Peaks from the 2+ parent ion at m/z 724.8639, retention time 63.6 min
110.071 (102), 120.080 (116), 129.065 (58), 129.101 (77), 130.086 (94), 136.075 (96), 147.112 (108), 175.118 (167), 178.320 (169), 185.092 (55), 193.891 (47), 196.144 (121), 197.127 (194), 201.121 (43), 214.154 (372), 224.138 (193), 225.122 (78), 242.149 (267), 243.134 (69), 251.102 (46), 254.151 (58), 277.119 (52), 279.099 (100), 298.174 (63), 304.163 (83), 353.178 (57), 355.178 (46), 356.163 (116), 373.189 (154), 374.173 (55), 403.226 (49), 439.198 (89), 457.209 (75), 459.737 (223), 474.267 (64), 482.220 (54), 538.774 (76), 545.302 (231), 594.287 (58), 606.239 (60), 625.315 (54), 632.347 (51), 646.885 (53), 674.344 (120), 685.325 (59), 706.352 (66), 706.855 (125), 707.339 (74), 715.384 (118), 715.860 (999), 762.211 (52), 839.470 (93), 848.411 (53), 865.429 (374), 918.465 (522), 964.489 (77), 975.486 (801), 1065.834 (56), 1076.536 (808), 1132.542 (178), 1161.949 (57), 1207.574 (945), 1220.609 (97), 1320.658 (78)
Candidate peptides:
#1 QLMTGPFEAAVER	0.99
Modifications: none
Calculated mass: 1447.7129 Da
Precursor error: +0.2 ppm
Share of listed intensity explained: 66%
Cleavages seen: 11 of 12
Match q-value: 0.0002
Neutral mass: 1447.713 Da
Peaks accounted for: 120.080: imm(F) | 175.118: y1 | 214.154: a2 | 224.138: b2-H2O | 225.122: b2-NH3 | 242.149: b2 | 277.119: internal FE | 304.163: y2 | 355.178: b3-H2O | 356.163: b3-NH3 | 373.189: b3 | 374.173: internal PFE | 403.226: y3 | 457.209: b4-NH3 | 459.737: y8++ | 474.267: y4 | 538.774: y10++ | 545.302: y5 | 674.344: y6 | 715.860: prec-H2O++ | 918.465: y8 | 975.486: y9 | 1076.536: y10 | 1207.574: y11 | 1320.658: y12

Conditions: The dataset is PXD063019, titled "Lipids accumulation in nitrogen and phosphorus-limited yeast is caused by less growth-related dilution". Species in the dataset: Yarrowia lipolytica and Rhodotorula toruloides. Experimental condition: strain: IFO0880; material: cells; method: label-free data-dependent acquisition, Orbitrap Fusion Lumos. Protease used: trypsin. Fragmentation technique: HCD.